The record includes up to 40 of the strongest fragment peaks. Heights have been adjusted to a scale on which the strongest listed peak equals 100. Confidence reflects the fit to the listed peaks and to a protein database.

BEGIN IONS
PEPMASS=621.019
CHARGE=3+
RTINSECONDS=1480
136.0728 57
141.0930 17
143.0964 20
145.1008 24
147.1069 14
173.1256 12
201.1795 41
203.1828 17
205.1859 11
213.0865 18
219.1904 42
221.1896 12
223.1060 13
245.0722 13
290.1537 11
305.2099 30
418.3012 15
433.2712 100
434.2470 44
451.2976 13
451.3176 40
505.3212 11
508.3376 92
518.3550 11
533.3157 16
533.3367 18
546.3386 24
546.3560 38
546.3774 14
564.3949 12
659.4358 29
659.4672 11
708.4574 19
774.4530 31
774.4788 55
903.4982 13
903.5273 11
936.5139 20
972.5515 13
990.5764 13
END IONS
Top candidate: [iTRAQ8plex]-QILDESYSLGK[iTRAQ8plex]
Estimated probability: 99%
Alternative assignments: none
Formula: C69[13C]14H137N19[15N]2O26
Explained intensity: 48%
Observed mass: 1860.035 Da
Assigned peaks:
imm(Y) 136.0728
intact tag 305.2099
b1+ 433.2712
y1+ 451.3176
y2+ 508.3376
a2+ 518.3550
b2+ 546.3560
b3+ 659.4358
y4+ 708.4574
b4+ 774.4788
b5+ 903.4982

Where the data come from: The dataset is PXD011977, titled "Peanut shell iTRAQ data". The analysed material came from Arachis hypogaea. Conditions of this sample: run type: fraction series; material: shell; extract: high-pH reversed-phase peptide fraction; itraq channels: mixed treatment conditions. Proteolysis was carried out with trypsin. The mass spectrometer used for acquisition was TripleTOF 5600.